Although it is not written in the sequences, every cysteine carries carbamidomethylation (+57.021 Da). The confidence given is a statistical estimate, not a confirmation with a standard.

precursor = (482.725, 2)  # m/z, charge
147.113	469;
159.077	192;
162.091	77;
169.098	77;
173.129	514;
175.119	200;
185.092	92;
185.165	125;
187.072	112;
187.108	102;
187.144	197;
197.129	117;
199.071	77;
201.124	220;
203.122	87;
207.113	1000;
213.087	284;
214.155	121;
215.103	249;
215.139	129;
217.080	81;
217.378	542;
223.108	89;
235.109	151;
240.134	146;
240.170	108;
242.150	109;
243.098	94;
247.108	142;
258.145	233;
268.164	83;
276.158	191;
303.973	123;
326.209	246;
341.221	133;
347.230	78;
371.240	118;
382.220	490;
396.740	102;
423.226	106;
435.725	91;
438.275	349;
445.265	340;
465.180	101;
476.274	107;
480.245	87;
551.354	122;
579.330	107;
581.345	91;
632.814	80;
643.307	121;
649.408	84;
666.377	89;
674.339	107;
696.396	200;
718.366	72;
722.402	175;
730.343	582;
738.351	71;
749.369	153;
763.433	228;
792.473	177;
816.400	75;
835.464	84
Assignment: SFSYGFEK (probable); YAGYSFEK (unlikely)
Theoretical neutral mass: 963.4338 Da
Share of listed intensity explained: 26%
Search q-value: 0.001
Source protein: KIAA0408 (KIAA0408, A0A3Q1MKL0)
Location: 423-430
Species: Bos taurus
Precursor neutral mass: 963.435 Da
Residues whose order the peaks leave open: S1-F2
Peak assignments, assuming the first: y1 147.113, a2 207.113, b2 235.109, y2-H2O 258.145, y2 276.158, y3 423.226, y4 480.245, y5 643.307, y6 730.343

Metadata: The sample was prepared from Bos taurus. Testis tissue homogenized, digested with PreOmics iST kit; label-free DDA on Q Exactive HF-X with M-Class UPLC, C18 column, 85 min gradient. Sample conditions: material: testes parenchyma. Protein cleavage by trypsin. Fragmented by HCD.